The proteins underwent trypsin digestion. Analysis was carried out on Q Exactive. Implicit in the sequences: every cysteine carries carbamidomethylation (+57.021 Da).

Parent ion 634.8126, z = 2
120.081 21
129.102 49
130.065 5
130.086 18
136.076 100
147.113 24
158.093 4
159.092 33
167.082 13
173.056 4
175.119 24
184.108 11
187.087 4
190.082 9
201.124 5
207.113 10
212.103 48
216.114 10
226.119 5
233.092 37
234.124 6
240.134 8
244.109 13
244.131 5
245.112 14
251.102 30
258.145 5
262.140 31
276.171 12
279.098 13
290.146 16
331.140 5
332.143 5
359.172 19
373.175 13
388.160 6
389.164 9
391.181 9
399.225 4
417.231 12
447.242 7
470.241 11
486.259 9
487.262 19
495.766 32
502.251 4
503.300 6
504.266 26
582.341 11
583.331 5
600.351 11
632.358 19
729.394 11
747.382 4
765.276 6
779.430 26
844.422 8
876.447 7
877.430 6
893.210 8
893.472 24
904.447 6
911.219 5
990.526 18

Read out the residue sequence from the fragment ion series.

For the precursor at m/z 634.8126 in charge state 2+, the neutral mass is 1267.611 Da.

y ladder, read from the C-terminal end, beginning with water plus a proton (19.018):
y1 147.113: +128.095 = K
y2 262.140: +115.027 = D
y3 391.181: +129.041 = E
y4 504.266: +113.085 = L/I
y5 632.358: +128.092 = K
y6 779.430: +147.072 = F
y7 893.472: +114.042 = N
y8 990.526: +97.054 = P
How far from the last y ion to MH+? 278.09 = a gap that may be D + Y, or F + M, or M + M(+15.99) (this step gives no order)

That gives (278.09 Da)PNFKLEDK; these steps do not settle the rest. I and L are not distinguished.

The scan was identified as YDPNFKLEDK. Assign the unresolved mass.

278.09: YD, 278.090 by calculation
Calculated mass 1267.608 Da; observed 1267.611 Da.

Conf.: 99%
Fragment ions: Imm-F = 120.081 | y1-H2O+ = 129.102 | y1-NH3+ = 130.086 | Imm-Y = 136.076 | y1+ = 147.113 | int(PN-CO) = 184.108 | int(PN) = 212.103 | y2-H2O+ = 244.131 | y2-NH3+ = 245.112 | a2+ = 251.102 | y2+ = 262.140 | int(FK) = 276.171 | b2+ = 279.098 | int(PNF) = 359.172 | y3-H2O+ = 373.175 | y3+ = 391.181 | y7++ = 447.242 | y4-H2O+ = 486.259 | y8++ = 495.766 | int(NFKL) = 503.300 | y4+ = 504.266 | int(PNFKL) = 600.351 | y5+ = 632.358 | int(PNFKLE) = 729.394 | y6+ = 779.430 | y7-NH3+ = 876.447 | y7+ = 893.472 | y8+ = 990.526